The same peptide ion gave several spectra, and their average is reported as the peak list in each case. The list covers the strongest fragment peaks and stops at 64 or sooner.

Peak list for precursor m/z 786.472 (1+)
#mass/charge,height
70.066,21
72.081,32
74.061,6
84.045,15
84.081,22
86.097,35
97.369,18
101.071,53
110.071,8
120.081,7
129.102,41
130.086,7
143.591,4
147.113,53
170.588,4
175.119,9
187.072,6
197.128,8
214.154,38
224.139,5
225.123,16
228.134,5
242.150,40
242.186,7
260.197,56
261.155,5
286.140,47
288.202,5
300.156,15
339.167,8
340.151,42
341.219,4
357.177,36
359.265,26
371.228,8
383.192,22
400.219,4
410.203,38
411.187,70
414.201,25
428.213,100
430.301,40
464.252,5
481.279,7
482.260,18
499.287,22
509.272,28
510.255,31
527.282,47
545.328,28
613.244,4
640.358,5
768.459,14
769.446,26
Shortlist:
1. QIDAVLK - 99%
PTMs: none
Calculated mass: 785.4647 Da
Share of listed intensity explained: 78%
Protein: Triosephosphate isomerase (tpiA, P0A858)
Location: 146-152
Organism: Escherichia coli
Stretches of unproven order: Q1-I2
Peak labels: y1 at 147.113 | y2 at 260.197 | y3 at 359.265 | y4 at 430.301 | y5 at 545.328 | b2 at 242.150 | b3 at 357.177 | b4 at 428.213 | b5 at 527.282 | y1-H2O at 129.102 | y2-H2O at 242.186 | b4-H2O at 410.203 | b4-NH3 at 411.187 | b5-H2O at 509.272 | b5-NH3 at 510.255 | a1 at 101.071 | a2 at 214.154 | a4 at 400.219 | a5 at 499.287 | precursor-H2O at 768.459 | precursor-NH3 at 769.446 | int(DA) at 187.072 | int(DAV) at 286.140 | int(IDA) at 300.156 | immonium V at 72.081 | immonium Q-NH3 at 84.045 | immonium K-NH3 at 84.081 | immonium L/I at 86.097

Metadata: The analysed material came from Escherichia coli. The data were collected using HCD fragmentation.